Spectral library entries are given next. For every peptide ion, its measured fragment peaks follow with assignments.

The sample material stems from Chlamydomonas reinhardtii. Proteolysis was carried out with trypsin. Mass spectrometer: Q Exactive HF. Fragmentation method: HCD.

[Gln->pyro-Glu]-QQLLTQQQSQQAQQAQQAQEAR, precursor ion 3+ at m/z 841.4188
146.915=12.3
154.122=18.4
173.067=9.8
175.119=27.2 = y1
212.101=15.0 = a2
212.292=49.7
212.318=100.0
215.140=13.3 = int. LT
217.154=13.5
232.723=12.8
240.098=51.6 = b2
246.157=17.2 = y2
302.775=12.3
304.186=19.4
325.186=34.0 = a3
353.180=72.1 = b3
375.197=14.7 = y3
415.189=14.6 = int. SQQA
466.260=14.3 = b4
503.253=21.8 = y4
549.302=17.5 = b5-H2O
567.311=13.9 = b5
571.254=12.9
645.275=12.4
649.070=14.6
702.352=23.3 = y6
823.405=19.2
830.407=33.3 = y7
901.454=51.3 = y8
993.495=15.0
1029.494=31.3 = y9
1140.507=17.2
1157.556=34.0 = y10
1228.576=21.7
1571.716=13.5
2321.632=19.1
Estimated confidence: secure, 99%

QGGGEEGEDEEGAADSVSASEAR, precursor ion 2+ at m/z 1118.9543
145.070=6.4
159.064=9.3
163.093=7.5
168.065=7.1
175.118=13.7 = y1
187.071=17.4 = int. GE
204.086=21.2
213.008=12.1
213.040=51.1
213.062=28.7
234.148=6.3
243.308=5.9
244.093=13.3 = int. GGE
246.156=37.8 = y2
255.108=8.9
259.091=8.7 = int. EE
283.103=13.7 = b4-NH3
298.101=17.1
302.752=10.7
333.647=6.6
355.124=7.9
412.145=47.4 = b5-NH3
413.129=8.0
431.139=12.7 = int. EGED
462.230=38.4 = y4
523.176=20.4
533.265=26.6 = y5
541.189=46.9 = b6-NH3
542.174=11.5
560.178=17.3
580.196=11.2
598.205=21.6 = b7-NH3
620.299=100.0 = y6
701.383=10.8
709.241=14.5
719.360=10.6 = y7
727.246=22.7 = b8-NH3
806.401=40.2 = y8
827.457=8.2
842.266=9.4 = b9-NH3
921.424=60.3 = y9
992.460=82.1 = y10
1063.486=25.9 = y11
1064.507=10.9
1121.538=30.3
1249.558=43.2 = y13
1250.534=11.4
1378.598=16.6 = y14
1379.654=10.6
1493.627=40.6 = y15
1582.759=9.6
1611.230=7.6
1661.647=9.3
1679.716=33.9 = y17
1680.693=12.5
Estimated confidence: secure, 99%